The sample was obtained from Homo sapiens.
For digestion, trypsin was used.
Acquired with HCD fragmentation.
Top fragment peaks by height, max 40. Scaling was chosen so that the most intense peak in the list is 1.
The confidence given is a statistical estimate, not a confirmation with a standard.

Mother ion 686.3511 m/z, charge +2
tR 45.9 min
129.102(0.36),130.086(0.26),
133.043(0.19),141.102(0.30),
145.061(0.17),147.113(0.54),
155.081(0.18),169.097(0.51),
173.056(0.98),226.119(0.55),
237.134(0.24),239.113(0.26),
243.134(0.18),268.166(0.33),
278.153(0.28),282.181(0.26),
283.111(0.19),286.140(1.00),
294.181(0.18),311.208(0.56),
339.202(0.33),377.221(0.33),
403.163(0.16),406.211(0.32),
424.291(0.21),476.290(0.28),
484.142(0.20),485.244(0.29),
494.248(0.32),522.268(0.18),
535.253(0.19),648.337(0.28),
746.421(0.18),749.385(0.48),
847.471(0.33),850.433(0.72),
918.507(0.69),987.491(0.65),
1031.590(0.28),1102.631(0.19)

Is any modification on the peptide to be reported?
Yep: carbamylation on the N-terminus and carbamidomethylation on C9.

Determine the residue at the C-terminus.
That is lysine (K).

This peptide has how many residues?
Residue count: 11.

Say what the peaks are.
147.113 (y(1) +K); 406.211 (y(3) +C[Carbamidomethyl]V); 535.253 (y(4) +E); 648.337 (y(5) +L); 749.385 (y(6) +T); 850.433 (y(7) +T); 987.491 (y(8) +H); 494.248 (y(8) 2+); 173.056 (b(1) +[Carbamyl]-E); 286.140 (b(2) +L); 522.268 (b(4) +VH); 129.102 (y(1)-H2O); 130.086 (y(1)-NH3); 485.244 (y(8)-H2O 2+); 145.061 (a(1)); 237.134 (int(VH)); 239.113 (int(HT)); 243.134 (int(LE)); 403.163 (int(LEC[Carbamidomethyl])); 133.043 (C(cam) immonium)

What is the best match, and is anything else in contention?
[Carbamyl]-ELVHTTLEC[Carbamidomethyl]VK
Probability correct: 99%

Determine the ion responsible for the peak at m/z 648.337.
m/z 648.337 is identified as y(5), representing the last 5 residues (LECVK), charge 1+.